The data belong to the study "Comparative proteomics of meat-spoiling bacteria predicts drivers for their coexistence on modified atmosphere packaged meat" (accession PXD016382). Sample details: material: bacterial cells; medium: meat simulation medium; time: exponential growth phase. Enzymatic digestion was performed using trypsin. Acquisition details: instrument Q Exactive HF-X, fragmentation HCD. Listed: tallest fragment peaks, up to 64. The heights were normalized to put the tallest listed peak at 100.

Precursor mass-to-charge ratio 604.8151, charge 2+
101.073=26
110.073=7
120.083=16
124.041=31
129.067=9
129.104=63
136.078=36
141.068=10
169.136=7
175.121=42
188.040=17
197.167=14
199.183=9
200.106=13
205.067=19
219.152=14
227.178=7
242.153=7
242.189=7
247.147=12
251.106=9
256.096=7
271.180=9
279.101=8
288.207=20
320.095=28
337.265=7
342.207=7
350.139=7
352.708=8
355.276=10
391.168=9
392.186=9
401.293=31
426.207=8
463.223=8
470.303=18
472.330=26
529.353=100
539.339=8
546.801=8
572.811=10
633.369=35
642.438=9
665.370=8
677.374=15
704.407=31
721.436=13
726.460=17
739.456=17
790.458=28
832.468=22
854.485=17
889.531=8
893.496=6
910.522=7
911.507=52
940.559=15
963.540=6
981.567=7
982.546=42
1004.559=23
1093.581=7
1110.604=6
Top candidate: GM[+15.9949]DVLM[+15.9949]ELIR (confidence 99%)
Modified residues: oxidation on M2 and oxidation on M6
Chemical formula: C50H89N13O17S2
Monoisotopic mass: 1207.5941 Da
Share of listed intensity explained: 25%
Backbone bonds with an ion: 7 of 9
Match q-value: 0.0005
Protein match: Valine--tRNA ligase (valS, A0AAW9KDL0)
Protein positions: 725-734
Organism: Carnobacterium maltaromaticum
Order not fixed by the main ion series: G1-M2, M6-E7
Peak assignments:
101.073=26 ?
110.073=7 ?
120.083=16 ?
124.041=31 ?
129.067=9 ?
129.104=63 ?
136.078=36 ?
141.068=10 b2-CH4SO
169.136=7 ?
175.121=42 y1
188.040=17 ?
197.167=14 ?
199.183=9 ?
200.106=13 ?
205.067=19 b2
219.152=14 ?
227.178=7 ?
242.153=7 ?
242.189=7 ?
247.147=12 ?
251.106=9 ?
256.096=7 b3-CH4SO
271.180=9 y2-NH3
279.101=8 ?
288.207=20 y2
320.095=28 b3
337.265=7 ?
342.207=7 ?
350.139=7 ?
352.708=8 ?
355.276=10 ?
391.168=9 ?
392.186=9 ?
401.293=31 y3
426.207=8 ?
463.223=8 ?
470.303=18 ?
472.330=26 ?
529.353=100 ?
539.339=8 ?
546.801=8 ?
572.811=10 p-CH4SO++
633.369=35 ?
642.438=9 ?
665.370=8 ?
677.374=15 y5
704.407=31 ?
721.436=13 ?
726.460=17 y6-CH4SO
739.456=17 ?
790.458=28 y6
832.468=22 ?
854.485=17 ?
889.531=8 y7
893.496=6 ?
910.522=7 ?
911.507=52 ?
940.559=15 y8-CH4SO
963.540=6 ?
981.567=7 ?
982.546=42 ?
1004.559=23 y8
1093.581=7 ?
1110.604=6 ?